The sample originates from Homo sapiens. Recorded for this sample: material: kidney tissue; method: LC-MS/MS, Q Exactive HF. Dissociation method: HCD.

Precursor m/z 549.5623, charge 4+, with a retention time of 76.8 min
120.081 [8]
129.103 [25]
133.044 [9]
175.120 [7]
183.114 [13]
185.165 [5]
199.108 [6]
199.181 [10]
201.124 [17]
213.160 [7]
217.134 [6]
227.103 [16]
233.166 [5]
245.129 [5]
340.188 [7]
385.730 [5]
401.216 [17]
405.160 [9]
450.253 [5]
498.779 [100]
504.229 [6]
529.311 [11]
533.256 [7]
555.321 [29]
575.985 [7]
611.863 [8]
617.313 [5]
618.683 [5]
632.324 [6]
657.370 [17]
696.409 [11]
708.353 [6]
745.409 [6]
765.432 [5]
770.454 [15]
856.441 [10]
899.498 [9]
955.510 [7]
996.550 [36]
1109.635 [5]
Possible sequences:
1. EVIKPFC[+57.0215]VILPEIQKPER [very high, 99%]
Theoretical neutral mass: 2194.2184 Da
Explained intensity: 85%
Organism: Homo sapiens
Neutral mass: 2194.220 Da
Residues the ladder does not order: E1-I3, P5-V8, P16-E17
Fragment assignments: y(1) = 175.120; y(3) = 401.216; y(4) = 529.311; y(5) = 657.370; y(6) = 770.454; y(6) 2+ = 385.730; y(7) = 899.498; y(7) 2+ = 450.253; y(8) = 996.550; y(8) 2+ = 498.779; y(9) = 1109.635; y(9) 2+ = 555.321; y(10) 2+ = 611.863; y(14) 3+ = 575.985; y(15) 3+ = 618.683; b(6)-H2O = 696.409; b(7)-H2O = 856.441; b(8)-H2O = 955.510; a(2) = 201.124; internal-VI-CO = 185.165; internal-PE-CO = 199.108; internal-VI = 213.160; internal-PF-CO = 217.134; internal-PE = 227.103; internal-PF = 245.129; internal-LPE = 340.188; internal-PFC[+57.0215] = 405.160; internal-PFC[+57.0215]V = 504.229; internal-KPFC[+57.0215] = 533.256; internal-PFC[+57.0215]VI = 617.313; immonium F = 120.081; immonium C(cam) = 133.044